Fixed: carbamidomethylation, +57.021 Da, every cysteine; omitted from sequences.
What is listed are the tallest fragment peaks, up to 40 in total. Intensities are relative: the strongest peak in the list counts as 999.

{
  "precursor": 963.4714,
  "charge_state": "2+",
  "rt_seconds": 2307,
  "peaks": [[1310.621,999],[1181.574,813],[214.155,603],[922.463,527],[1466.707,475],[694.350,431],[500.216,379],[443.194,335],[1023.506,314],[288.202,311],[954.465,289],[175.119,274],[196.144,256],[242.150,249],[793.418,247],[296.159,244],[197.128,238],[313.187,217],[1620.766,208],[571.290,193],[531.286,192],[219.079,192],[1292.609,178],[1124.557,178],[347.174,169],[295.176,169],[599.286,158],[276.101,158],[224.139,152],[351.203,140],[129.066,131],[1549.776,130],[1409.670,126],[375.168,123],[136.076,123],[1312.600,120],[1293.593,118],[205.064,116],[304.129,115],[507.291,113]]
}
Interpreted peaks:
- immonium Y, 136.076
- y1, 175.119
- int M[+15.9949]G, 205.064
- a2, 214.155
- int AM[+15.9949], 219.079
- b2-H2O, 224.139
- b2, 242.150
- int AM[+15.9949]G, 276.101
- y2, 288.202
- b3-H2O, 295.176
- b3-NH3, 296.159
- b3, 313.187
- int AM[+15.9949]GV, 375.168
- b4-NH3, 443.194
- b5-NH3, 500.216
- y4, 531.286
- b6-NH3, 599.286
- y5, 694.350
- y6, 793.418
- y7, 922.463
- precursor-H2O++, 954.465
- y8, 1023.506
- y9, 1124.557
- y10, 1181.574
- y11-H2O, 1292.609
- y11-NH3, 1293.593
- y11, 1310.621
- y13, 1466.707
Proposed sequence: QIAM[+15.9949]GVEGTTEVYNEIR (near certain)
Formula: C81H132N22O30S | Share of listed intensity explained: 82% | Backbone bonds with an ion: 13 of 16 | Precursor neutral mass: 1924.928 Da

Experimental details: Protein digestion was performed with trypsin. Mass spectrometer: Q Exactive. Fragmentation method: HCD.